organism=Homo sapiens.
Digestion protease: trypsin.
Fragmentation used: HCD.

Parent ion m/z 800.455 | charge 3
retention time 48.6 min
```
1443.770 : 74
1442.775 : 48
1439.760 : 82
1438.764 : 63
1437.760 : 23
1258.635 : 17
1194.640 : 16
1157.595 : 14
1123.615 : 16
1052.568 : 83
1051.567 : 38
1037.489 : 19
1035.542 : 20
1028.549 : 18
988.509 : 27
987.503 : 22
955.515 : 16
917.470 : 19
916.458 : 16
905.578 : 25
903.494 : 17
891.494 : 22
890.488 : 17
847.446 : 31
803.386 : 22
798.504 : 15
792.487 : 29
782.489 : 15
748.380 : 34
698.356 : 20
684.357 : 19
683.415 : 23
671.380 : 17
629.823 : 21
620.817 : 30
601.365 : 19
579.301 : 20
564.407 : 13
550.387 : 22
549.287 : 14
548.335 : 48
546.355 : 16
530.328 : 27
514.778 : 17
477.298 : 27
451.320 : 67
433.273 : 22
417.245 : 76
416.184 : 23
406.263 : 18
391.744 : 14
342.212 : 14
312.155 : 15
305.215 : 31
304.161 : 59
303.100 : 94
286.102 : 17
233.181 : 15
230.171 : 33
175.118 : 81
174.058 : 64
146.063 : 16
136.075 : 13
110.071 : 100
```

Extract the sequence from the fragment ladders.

The precursor's neutral mass is 2398.343 Da, given m/z 800.455 and charge 3+.

y ladder from the C-terminus, baseline water + proton = 19.018:
y1 451.320: +432.302 = K(+304.21)
y2 550.387: +99.067 = V
y4 792.487: +242.100 = maybe N + Q; order not shown
y5 905.578: +113.091 = L/I
Last y ion to MH+: 1493.77 = a gap, not read here

From a start of one proton (1.007), the b ions read from the N-terminal end:
b1 433.273: +432.266 = Q with the terminal +304.21
b2 546.355: +113.082 = L/I
b3 683.415: +137.060 = H
b4 782.489: +99.074 = V
b6 1028.549: +246.060 = maybe D + M; order not shown
b7 1157.595: +129.046 = E
b8 1258.635: +101.040 = T

Joining the ladders at b 1258.635 and y 905.578: 236.14 = maybe H + V; order not shown

So far the sequence reads (+304.21)-QLHV{246.060}ET{236.14}L{242.100}VK(+304.21), with masses in place of the unread parts. Each L may be isoleucine.

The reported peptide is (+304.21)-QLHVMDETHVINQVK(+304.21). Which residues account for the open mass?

246.060 = MD (calculated 246.067)
236.14 = HV (calculated 236.127)
242.100 = NQ (calculated 242.102)
Its calculated mass is 2398.329 Da, and the precursor gives 2398.343.

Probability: 90%
Fragment ions: Imm-H 110.071, whole tag 305.215, b3(2+) 342.212, b4(2+) 391.744, b1 433.273, y1 451.320, b6(2+) 514.778, b2 546.355, y2 550.387, b7(2+) 579.301, b8-H2O(2+) 620.817, b8(2+) 629.823, b3 683.415, b9(2+) 698.356, b4 782.489, y4 792.487, y5 905.578, b6 1028.549, b7 1157.595, b8 1258.635